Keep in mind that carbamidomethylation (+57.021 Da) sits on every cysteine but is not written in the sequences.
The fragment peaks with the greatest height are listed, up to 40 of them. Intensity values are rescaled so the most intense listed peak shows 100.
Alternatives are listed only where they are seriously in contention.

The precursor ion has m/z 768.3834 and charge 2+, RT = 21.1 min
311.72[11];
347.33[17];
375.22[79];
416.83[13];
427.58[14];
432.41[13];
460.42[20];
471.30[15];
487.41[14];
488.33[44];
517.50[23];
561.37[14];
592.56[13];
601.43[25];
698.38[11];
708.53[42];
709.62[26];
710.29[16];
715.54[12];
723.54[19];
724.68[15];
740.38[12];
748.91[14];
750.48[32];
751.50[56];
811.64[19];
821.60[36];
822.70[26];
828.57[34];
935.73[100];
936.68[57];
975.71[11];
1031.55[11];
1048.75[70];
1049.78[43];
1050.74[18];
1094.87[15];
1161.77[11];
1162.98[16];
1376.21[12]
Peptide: CDVIINIFEDAAR
Confidence in the match: confident
Other possibilities: -
PTMs: only the fixed ones
Chemical formula: C66H106N18O22S
Calculated mass: 1534.7450 Da
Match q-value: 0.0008
Species: Bombyx mori
Residues the ladder does not order: C1-V3, D10-R13
Peak annotations: 432.41 y4 | 561.37 y5 | 708.53 y6 | 821.60 y7 | 935.73 y8 | 1048.75 y9 | 1161.77 y10 | 375.22 b3 | 488.33 b4 | 601.43 b5 | 715.54 b6 | 828.57 b7 | 975.71 b8 | 471.30 b4-17 | 698.38 b6-17 | 811.64 b7-17 | 347.33 a3 | 460.42 a4 | 936.68 y8 M+1 | 1049.78 y9 M+1

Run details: The sample was obtained from Bombyx mori. The sample: strain: BmN4; material: cell lysate; extract: anti-Ago3 immunoprecipitate. Peptides were produced with trypsin as the protease. Fragment spectra were generated by CID and measured on LTQ Orbitrap Velos. MS2 resolution: low (0.5 m/z tolerance).